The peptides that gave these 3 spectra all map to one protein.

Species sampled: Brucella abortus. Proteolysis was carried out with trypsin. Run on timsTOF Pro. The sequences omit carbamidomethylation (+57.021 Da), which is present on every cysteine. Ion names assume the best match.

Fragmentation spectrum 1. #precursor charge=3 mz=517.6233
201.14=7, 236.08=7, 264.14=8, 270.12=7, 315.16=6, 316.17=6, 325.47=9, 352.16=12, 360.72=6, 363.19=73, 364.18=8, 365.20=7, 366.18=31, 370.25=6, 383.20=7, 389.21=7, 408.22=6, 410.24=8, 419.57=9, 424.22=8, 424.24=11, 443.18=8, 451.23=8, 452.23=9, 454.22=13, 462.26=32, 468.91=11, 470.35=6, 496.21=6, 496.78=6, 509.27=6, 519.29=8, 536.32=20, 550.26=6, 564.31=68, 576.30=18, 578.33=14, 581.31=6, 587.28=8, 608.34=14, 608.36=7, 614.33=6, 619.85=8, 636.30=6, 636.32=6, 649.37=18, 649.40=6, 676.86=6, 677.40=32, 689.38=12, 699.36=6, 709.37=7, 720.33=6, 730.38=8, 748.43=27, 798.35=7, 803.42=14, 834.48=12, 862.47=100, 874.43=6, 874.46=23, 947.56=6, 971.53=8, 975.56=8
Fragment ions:
int(NVT) 315.16
int(VDH) 352.16
y3 363.19
int(DHL) 366.18
b4 451.23
y4 462.26
a5 536.32
b5 564.31
y5 576.30
y12^2+ 676.86
b6 677.40
y6 689.38
b7 748.43
y7 803.42
a8 834.48
b8 862.47
y8 874.46
b9 975.56
ID: VVDHLLANINVTDK
P(correct): 99%

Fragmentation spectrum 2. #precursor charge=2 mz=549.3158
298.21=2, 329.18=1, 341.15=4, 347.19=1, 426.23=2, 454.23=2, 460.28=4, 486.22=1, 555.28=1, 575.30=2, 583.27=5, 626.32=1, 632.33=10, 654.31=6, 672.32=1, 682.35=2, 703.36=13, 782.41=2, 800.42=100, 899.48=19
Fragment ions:
b3 298.21
y3-H2O 329.18
int(PAGD) 341.15
y3 347.19
int(PAGDL) 454.23
y4 460.28
y5 575.30
int(PAGDLE) 583.27
y6 632.33
y7 703.36
y8-H2O 782.41
y8 800.42
y9 899.48
ID: VVVPAGDLEAK
P(correct): 99%

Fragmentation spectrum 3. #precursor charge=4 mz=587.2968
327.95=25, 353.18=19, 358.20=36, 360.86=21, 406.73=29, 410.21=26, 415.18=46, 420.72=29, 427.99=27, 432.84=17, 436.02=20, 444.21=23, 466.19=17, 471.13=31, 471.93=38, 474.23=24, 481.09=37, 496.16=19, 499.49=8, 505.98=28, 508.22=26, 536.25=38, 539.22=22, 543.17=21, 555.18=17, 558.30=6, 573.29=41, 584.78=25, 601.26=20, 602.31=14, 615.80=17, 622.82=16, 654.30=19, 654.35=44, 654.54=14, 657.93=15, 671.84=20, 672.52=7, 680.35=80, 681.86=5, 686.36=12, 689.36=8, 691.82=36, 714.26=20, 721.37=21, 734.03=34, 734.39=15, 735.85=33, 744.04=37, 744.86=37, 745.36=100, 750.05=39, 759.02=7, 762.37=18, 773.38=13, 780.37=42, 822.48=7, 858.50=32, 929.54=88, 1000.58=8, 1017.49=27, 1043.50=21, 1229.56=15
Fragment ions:
b8-H2O^2+ 420.72
y11^2+ 558.30
b5 573.29
y12^2+ 622.82
y13^2+ 680.35
b6 686.36
b21^3+ 734.03
y14-H2O^2+ 735.85
y14^2+ 744.86
y15^2+ 780.37
y8 858.50
y9 929.54
y10 1000.58
ID: VSKEELTAEDEDAASEAKPAKK
P(correct): 99%

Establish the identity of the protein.
Trigger factor (tig, Q57DK9).

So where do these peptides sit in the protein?
VVVPAGDLEAK (17-27), VVDHLLANINVTDK (420-433), VSKEELTAEDEDAASEAKPAKK (435-456).

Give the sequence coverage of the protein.
47 of 471 residues covered (10%).